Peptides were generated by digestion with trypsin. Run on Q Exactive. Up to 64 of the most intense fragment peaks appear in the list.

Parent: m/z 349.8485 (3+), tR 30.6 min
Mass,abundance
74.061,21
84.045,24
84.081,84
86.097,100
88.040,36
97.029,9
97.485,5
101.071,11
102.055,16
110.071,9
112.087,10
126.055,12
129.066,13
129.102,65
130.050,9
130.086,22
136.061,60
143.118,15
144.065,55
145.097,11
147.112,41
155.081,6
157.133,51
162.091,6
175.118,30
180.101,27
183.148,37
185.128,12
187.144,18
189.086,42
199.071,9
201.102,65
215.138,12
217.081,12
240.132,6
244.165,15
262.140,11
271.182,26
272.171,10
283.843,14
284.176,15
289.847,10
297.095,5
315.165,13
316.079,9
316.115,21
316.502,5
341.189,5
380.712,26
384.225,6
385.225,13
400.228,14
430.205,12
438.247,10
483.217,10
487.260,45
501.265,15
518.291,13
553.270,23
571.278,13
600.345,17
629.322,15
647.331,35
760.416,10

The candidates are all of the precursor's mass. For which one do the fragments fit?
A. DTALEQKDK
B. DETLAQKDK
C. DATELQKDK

DTALEQKDK (A).

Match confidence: 99%
Explained peaks: 74.06 [y1 2+]; 84.05 [immonium E-H2O]; 84.08 [immonium K-NH3]; 86.10 [immonium L/I]; 88.04 [a1]; 101.07 [immonium Q]; 102.06 [immonium E]; 129.10 [y1-H2O]; 130.09 [y1-NH3]; 147.11 [y1]; 189.09 [a2]; 199.07 [b2-H2O]; 217.08 [b2]; 262.14 [y2]; 315.17 [y5-H2O 2+]; 380.71 [y6 2+]; 501.27 [y4-NH3]; 518.29 [y4]; 629.32 [y5-H2O]; 647.33 [y5]; 760.42 [y6]